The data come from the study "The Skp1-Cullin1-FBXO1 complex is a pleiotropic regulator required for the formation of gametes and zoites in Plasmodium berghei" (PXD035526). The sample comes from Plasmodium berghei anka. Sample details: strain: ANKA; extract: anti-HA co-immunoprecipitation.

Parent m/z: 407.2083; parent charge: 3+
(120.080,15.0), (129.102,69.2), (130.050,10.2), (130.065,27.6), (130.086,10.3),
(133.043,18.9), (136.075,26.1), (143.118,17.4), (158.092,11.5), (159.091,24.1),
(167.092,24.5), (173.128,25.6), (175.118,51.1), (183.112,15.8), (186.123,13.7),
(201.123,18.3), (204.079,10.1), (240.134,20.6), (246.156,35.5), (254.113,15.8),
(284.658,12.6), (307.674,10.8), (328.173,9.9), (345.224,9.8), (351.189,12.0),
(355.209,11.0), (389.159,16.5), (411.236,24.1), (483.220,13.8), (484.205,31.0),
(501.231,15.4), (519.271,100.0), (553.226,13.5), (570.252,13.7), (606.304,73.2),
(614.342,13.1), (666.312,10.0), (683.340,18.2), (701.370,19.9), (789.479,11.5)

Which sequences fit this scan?
QKEDLSLC[+57.0215]AR
Est. probability: 99%

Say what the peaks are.
y4 519.271, y5 606.304, y1 175.118, y2 246.156, b4-NH3 484.205, internal LS-CO 173.128, b2-NH3 240.134, Imm-C(cam) 133.043, internal LS 201.123, b6-H2O 683.340, y3-NH3 389.159, internal LS-H2O 183.112, b4 501.231, b2-H2O++ 120.080, b4-H2O 483.220, y1-NH3 158.092

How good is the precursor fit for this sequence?
From the calculated m/z, 407.2082, an error of +0.3 ppm follows.

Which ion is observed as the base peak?
Peak at m/z 519.271, assigned y4: the last 4 residues (LCAR), charge 1+.

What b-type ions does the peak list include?
b4.